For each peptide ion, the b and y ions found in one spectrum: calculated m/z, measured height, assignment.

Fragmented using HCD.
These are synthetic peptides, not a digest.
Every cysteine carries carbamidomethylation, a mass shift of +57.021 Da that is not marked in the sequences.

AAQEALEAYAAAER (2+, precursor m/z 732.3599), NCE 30
136.074	20	Y immonium
143.081	160	b(2)
175.119	100	y(1)
271.140	250	b(3)
304.162	80	y(2)
375.199	130	y(3)
400.183	280	b(4)
446.236	190	y(4)
471.220	270	b(5)
517.273	300	y(5)
584.304	110	b(6)
680.336	500	y(6)
713.346	70	b(7)
751.373	739	y(7)
784.384	30	b(8)
880.416	999	y(8)
993.500	789	y(9)
1064.537	579	y(10)
1193.580	450	y(11)
1321.638	30	y(12)

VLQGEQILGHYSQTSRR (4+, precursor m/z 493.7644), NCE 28
175.119	70	y(1)
213.160	302	b(2)
341.218	46	b(3)
345.509	23	y(8)+++
364.516	46	y(9)+++
367.699	46	y(6)++
402.211	93	y(10)+++
439.906	70	y(11)+++
449.230	93	y(7)++
482.592	70	y(12)+++
517.760	116	y(8)++
525.606	23	y(13)+++
544.613	441	y(14)+++
546.271	859	y(9)++
587.299	232	y(15)+++
602.813	999	y(10)++
624.994	93	y(16)+++
659.355	534	y(11)++
723.384	349	y(12)++
787.905	116	y(13)++
816.416	488	y(14)++
880.445	46	y(15)++

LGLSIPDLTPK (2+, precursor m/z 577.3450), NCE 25
171.113	70	b(2)
244.166	80	y(2)
284.197	100	b(3)
335.692	10	y(6)++
345.213	30	y(3)
371.229	140	b(4)
392.234	20	y(7)++
458.297	40	y(4)
484.313	90	b(5)
492.292	60	y(9)++
573.324	10	y(5)
670.377	999	y(6)
783.461	140	y(7)
870.493	370	y(8)
983.577	40	y(9)
1040.599	110	y(10)

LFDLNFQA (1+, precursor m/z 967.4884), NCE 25
218.114	160	y(2)
261.160	90	b(2)
365.182	150	y(3)
376.187	569	b(3)
479.225	160	y(4)
489.271	250	b(4)
603.314	659	b(5)
750.382	999	b(6)
878.441	539	b(7)

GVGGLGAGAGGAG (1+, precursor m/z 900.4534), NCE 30
261.119	340	y(4)
271.140	130	b(4)
332.156	310	y(5)
384.224	170	b(5)
389.178	500	y(6)
441.246	100	b(6)
460.215	629	y(7)
512.283	290	b(7)
517.237	999	y(8)
569.304	170	b(8)
630.321	230	y(9)
640.341	310	b(9)
687.342	140	y(10)
697.363	230	b(10)
744.363	430	y(11)
754.384	180	b(11)
825.421	350	b(12)

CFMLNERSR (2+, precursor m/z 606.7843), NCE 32
175.119	360	y(1)
262.151	220	y(2)
308.106	999	b(2)
387.714	90	y(6)++
418.252	190	y(3)
439.147	579	b(3)
453.235	120	y(7)++
526.769	180	y(8)++
552.231	60	b(4)
661.338	140	y(5)
774.422	190	y(6)
905.462	250	y(7)
951.418	80	b(7)
1038.450	80	b(8)

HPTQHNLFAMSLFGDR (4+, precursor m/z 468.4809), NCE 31
175.119	320	y(1)
235.119	90	b(2)
247.622	140	y(4)++
290.146	40	y(2)
301.146	20	b(5)++
304.164	20	y(5)++
347.167	599	y(3)
358.167	400	b(6)++
414.709	599	b(7)++
488.243	470	b(8)++
494.236	999	y(4)
523.762	729	b(9)++
589.282	90	b(10)++
601.284	30	b(5)
607.320	130	y(5)
632.798	40	b(11)++
694.352	110	y(6)
715.327	30	b(6)
825.392	20	y(7)
828.411	80	b(7)
975.480	40	b(8)
1046.517	50	b(9)